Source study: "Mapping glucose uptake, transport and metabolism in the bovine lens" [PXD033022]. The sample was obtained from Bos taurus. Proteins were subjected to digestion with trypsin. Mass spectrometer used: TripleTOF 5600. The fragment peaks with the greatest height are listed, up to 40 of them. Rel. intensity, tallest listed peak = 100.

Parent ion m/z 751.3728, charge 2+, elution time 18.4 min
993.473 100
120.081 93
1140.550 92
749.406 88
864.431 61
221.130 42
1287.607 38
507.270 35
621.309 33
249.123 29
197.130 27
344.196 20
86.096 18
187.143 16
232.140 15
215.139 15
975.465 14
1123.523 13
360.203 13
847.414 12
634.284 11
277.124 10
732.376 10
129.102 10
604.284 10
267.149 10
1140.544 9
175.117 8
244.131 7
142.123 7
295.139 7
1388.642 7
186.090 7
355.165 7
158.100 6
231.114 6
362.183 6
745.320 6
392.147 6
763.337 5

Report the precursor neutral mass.
1500.731 Da, the result of (m/z minus 1.00728) times 2.

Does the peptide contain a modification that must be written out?
No.

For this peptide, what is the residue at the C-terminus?
R (arginine).

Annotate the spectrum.
y1 at 175.117; y2 at 232.140; y3 at 360.203; y4 at 507.270; y5 at 621.309; y6 at 749.406; y7 at 864.431; y8 at 993.473; y9 at 1140.544; y10 at 1287.607; y11 at 1388.642; b2 at 215.139; y5-NH3 at 604.284; y6-NH3 at 732.376; y7-NH3 at 847.414; y8-H2O at 975.465; y9-NH3 at 1123.523; b2-H2O at 197.130; b3-H2O at 344.196; a2 at 187.143; int TF-CO at 221.130; int TF-H2O at 231.114; int DK at 244.131; int TF at 249.123; int FED at 392.147; immonium L/I at 86.096; immonium F at 120.081

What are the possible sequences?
{"ITFFEDKNFQGR": "almost certain, 99%"}

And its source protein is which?
Gamma-crystallin S (CRYGS, P06504), residues 8 to 19.

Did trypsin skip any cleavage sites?
Yes: after K7 (1 in all).